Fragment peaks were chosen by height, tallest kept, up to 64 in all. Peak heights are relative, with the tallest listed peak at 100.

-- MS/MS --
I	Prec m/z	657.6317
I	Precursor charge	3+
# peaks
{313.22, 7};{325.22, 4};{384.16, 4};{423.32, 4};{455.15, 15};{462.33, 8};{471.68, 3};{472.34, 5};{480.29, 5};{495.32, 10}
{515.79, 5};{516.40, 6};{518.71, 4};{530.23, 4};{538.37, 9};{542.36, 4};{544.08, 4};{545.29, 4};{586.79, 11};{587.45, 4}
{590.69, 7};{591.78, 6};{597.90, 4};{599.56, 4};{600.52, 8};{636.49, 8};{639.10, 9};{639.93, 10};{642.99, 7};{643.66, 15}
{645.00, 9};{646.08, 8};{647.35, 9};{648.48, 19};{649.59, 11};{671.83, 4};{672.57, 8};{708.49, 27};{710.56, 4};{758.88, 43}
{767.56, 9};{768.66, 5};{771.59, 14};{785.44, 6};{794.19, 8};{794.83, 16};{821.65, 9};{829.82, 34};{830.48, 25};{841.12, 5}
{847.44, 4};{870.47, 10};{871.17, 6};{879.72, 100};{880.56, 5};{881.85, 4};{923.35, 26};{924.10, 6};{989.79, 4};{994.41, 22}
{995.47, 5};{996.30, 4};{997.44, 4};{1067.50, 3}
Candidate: NVVAAT(+79.97)PNPLAGM(+15.99)T(+79.97)PSVR (prob. 50%) or NVVAATPNPLAGM(+15.99)T(+79.97)PS(+79.97)VR (prob. 25%) or NVVAAT(+79.97)PNPLAGM(+15.99)TPS(+79.97)VR (prob. 10%)
The doubt is over which residue is modified.
Marked peaks for the leading candidate: b3 = 313.22; b4 = 384.16; b5 = 455.15; b10-H3PO4++ = 480.29; b11-H3PO4++ = 515.79; y5 = 639.10; b14-H3PO4++ = 708.49; y13++ = 758.88; y14++ = 794.83; y15++ = 829.82; b8 = 847.44; y16-H2O++ = 870.47; y16++ = 879.72

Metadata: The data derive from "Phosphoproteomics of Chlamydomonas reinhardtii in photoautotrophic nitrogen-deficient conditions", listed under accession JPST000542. Sample conditions: organism: Chlamydomonas reinhardtii; material: cells; genotype: tar1-1 mutant; medium: photoautotrophic, nitrogen-deficient, air with 5% CO2. Proteins were subjected to digestion with trypsin. Spectrometer: LTQ Orbitrap. Expect fragment mass errors of up to 0.5 m/z.